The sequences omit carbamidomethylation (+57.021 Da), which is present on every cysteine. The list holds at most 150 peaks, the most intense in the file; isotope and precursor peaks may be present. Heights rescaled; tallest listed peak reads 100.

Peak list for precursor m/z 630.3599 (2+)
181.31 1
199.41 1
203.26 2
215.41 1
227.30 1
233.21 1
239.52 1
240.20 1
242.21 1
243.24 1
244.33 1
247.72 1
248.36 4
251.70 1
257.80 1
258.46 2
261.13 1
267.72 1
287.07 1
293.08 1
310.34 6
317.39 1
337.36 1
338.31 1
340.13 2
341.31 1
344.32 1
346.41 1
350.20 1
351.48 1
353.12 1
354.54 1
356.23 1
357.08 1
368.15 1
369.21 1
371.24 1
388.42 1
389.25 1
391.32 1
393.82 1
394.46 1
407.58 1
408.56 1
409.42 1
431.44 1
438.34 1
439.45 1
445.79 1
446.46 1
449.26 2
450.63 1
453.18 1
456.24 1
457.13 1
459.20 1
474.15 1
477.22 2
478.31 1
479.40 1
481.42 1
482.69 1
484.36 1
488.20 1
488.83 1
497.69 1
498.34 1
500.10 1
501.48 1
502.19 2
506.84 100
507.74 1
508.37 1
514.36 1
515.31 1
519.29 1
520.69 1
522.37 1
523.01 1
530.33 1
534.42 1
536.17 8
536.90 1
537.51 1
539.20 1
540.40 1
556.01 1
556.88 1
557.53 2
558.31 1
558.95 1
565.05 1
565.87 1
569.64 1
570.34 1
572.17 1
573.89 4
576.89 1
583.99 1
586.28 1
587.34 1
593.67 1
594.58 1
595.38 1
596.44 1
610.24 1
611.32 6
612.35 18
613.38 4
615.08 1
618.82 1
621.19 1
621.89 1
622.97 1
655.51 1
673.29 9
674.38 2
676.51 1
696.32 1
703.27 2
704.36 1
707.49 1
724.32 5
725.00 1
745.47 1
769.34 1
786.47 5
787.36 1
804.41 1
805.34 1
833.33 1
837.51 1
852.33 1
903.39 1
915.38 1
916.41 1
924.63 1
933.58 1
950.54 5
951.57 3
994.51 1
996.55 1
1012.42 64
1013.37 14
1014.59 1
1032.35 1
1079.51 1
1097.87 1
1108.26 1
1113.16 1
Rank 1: IK[+6.0201]PEIHPEER[+6.0201] 99%
Modifications: a heavy SILAC label on K2 and a heavy SILAC label on R10 | Molecular formula: C43[13C]12H90N16O17 | Theoretical neutral mass: 1258.7072 Da | Share of listed intensity explained: 69% | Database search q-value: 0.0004 | Taxon: Mus musculus | Order not fixed by the main ion series: P3-E4, P7-E8, E9-R10
Interpreted peaks: 248.36 [b2] | 310.34 [y2] | 449.26 [y7-H2O++] | 506.84 [y8++] | 536.17 [y4] | 573.89 [y9++] | 673.29 [y5] | 674.38 [y5 isotope] | 724.32 [b6] | 786.47 [y6] | 787.36 [y6 isotope] | 950.54 [b8] | 951.57 [b8 isotope] | 1012.42 [y8] | 1013.37 [y8 isotope]

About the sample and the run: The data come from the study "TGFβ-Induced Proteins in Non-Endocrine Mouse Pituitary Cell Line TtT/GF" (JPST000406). The sample originates from Mus musculus. The sample: strain: TtT/GF; material: cultured cells; silac mix: vehicle (light) and TGFβ (heavy); fraction: fraction 10. The peptides result from digestion with trypsin. Mass spectrometer used: LTQ Orbitrap. Fragments were measured at unit resolution, so match them within 0.5 m/z.